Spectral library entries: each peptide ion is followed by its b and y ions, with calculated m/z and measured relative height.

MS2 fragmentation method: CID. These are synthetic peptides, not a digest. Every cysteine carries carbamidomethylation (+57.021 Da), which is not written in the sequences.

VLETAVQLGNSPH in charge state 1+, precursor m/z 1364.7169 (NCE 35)
443.250 1 b(4)
454.204 7 y(4)
511.226 34 y(5)
514.287 11 b(5)
613.356 13 b(6)
624.310 45 y(6)
741.414 17 b(7)
752.369 18 y(7)
851.437 22 y(8)
854.498 39 b(8)
911.520 22 b(9)
922.474 16 y(9)
1023.522 39 y(10)
1025.563 16 b(10)
1112.595 100 b(11)
1152.564 18 y(11)
1209.647 8 b(12)
1265.648 4 y(12)

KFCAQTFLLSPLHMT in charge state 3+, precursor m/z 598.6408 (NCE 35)
251.106 2 y(2)
299.655 12 y(5) 2+
343.171 11 y(6) 2+
368.676 2 b(6) 2+
388.165 12 y(3)
399.713 14 y(7) 2+
436.201 3 b(3)
442.210 12 b(7) 2+
456.255 9 y(8) 2+
498.752 50 b(8) 2+
501.249 5 y(4)
507.238 14 b(4)
529.789 6 y(9) 2+
555.294 36 b(9) 2+
580.313 22 y(10) 2+
635.297 5 b(5)
644.342 2 y(11) 2+
647.337 2 b(11) 2+
679.860 2 y(12) 2+
685.334 100 y(6)
703.879 4 b(12) 2+
736.345 9 b(6)
759.876 3 y(13) 2+
772.408 12 b(13) 2+
798.418 49 y(7)
833.410 3 y(14) 2+
837.928 14 b(14) 2+
883.413 21 b(7)
911.502 11 y(8)
996.497 22 b(8)
1109.581 5 b(9)
1196.613 2 b(10)

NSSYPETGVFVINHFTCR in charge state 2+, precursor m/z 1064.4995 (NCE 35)
436.197 5 y(3)
583.266 11 y(4)
675.343 1 y(11) 2+
678.273 2 b(6)
720.325 15 y(5)
725.867 5 y(12) 2+
779.321 1 b(7)
790.388 2 y(13) 2+
834.368 40 y(6)
836.342 2 b(8)
838.914 100 y(14) 2+
920.446 23 y(15) 2+
935.411 4 b(9)
947.452 37 y(7)
963.962 20 y(16) 2+
1007.478 7 y(17) 2+
1046.520 47 y(8)
1082.479 2 b(10)
1181.547 3 b(11)
1193.588 42 y(9)
1292.657 8 y(10)
1294.631 3 b(12)
1349.678 22 y(11)
1408.674 2 b(13)
1450.726 14 y(12)
1545.733 6 b(14)
1579.769 3 y(13)
1676.821 42 y(14)
1692.802 4 b(15)
1793.849 1 b(16)
1839.885 2 y(15)
1953.880 2 b(17)

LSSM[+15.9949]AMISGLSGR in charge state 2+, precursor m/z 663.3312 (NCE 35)
232.140 7 y(2)
288.155 3 b(3)
319.172 25 y(3)
432.257 9 y(4)
435.191 7 b(4)
446.239 3 y(9) 2+
489.278 47 y(5)
506.228 14 b(5)
519.757 5 y(10) 2+
563.273 35 y(11) 2+
576.310 100 y(6)
606.789 9 y(12) 2+
637.268 29 b(6)
689.394 63 y(7)
750.352 30 b(7)
820.435 43 y(8)
837.384 11 b(8)
891.472 40 y(9)
894.406 9 b(9)
1007.490 18 b(10)
1038.507 7 y(10)
1094.522 6 b(11)
1125.539 7 y(11)
1151.543 2 b(12)
1212.571 2 y(12)